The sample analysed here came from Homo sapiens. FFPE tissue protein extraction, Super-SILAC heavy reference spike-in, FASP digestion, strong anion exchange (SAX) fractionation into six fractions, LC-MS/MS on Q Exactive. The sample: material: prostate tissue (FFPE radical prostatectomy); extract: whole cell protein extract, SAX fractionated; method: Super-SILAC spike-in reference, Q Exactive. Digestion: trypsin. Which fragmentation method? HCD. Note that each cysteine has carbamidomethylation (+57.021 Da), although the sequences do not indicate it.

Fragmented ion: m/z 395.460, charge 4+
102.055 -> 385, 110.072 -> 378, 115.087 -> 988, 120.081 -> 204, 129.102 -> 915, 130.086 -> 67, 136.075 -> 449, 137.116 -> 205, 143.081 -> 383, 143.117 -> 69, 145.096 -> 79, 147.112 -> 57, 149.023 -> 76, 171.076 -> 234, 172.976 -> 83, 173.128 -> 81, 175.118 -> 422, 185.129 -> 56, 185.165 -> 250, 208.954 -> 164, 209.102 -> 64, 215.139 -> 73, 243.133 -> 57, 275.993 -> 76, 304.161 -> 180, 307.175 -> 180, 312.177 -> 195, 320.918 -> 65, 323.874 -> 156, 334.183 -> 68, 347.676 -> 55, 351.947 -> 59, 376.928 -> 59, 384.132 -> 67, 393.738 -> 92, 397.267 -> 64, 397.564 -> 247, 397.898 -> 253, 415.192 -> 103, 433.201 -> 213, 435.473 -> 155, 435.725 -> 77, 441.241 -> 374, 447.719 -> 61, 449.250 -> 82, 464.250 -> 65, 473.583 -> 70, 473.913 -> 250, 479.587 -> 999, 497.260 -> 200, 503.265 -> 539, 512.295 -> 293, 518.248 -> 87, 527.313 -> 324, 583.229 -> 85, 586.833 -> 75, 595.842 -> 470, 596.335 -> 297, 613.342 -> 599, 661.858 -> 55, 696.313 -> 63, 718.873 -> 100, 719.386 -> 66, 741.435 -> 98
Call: AAN[Deamidated]MHAQIKTSLHR, 90%
Modified residues: deamidation on N3
Explained intensity: 53%
Species: Homo sapiens
Observed mass: 1577.811 Da
Residues the ladder does not order: A6-I8, S11-L12
Fragment matches:
- immonium H, 110.072
- a2, 115.087
- b2, 143.081
- y1, 175.118
- internal HA, 209.102
- y5^2, 307.175
- y2, 312.177
- internal N[Deamidated]MH, 384.132
- y10^3, 397.564
- y10^3 13C, 397.898
- y11^3, 441.241
- y12^3, 479.587
- y13^3, 503.265
- y4, 512.295
- y9^2, 527.313
- y10-18^2, 586.833
- y10^2, 595.842
- y5, 613.342
- y12^2, 718.873
- y6, 741.435